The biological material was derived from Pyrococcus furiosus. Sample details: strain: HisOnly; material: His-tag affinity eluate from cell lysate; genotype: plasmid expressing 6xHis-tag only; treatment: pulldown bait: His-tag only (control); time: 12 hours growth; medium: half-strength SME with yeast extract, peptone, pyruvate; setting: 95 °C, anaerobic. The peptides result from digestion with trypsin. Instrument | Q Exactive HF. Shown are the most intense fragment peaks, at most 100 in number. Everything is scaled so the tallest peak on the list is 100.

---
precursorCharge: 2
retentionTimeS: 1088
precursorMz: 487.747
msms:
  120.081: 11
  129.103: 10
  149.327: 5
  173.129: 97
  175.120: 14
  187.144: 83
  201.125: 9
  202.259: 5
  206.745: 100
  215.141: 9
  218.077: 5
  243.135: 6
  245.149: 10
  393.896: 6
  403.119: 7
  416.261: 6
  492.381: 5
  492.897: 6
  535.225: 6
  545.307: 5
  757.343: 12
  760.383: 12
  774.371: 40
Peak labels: {"y1": 175.120, "y3": 416.261, "y4": 545.307, "y6": 774.371, "b2": 201.125, "a2": 173.129}
Leading candidate: SINDEIQR
P(correct): 90%
Mods: none
Theoretical neutral mass: 973.4829 Da
Share of listed intensity explained: 37%
Species: Pyrococcus furiosus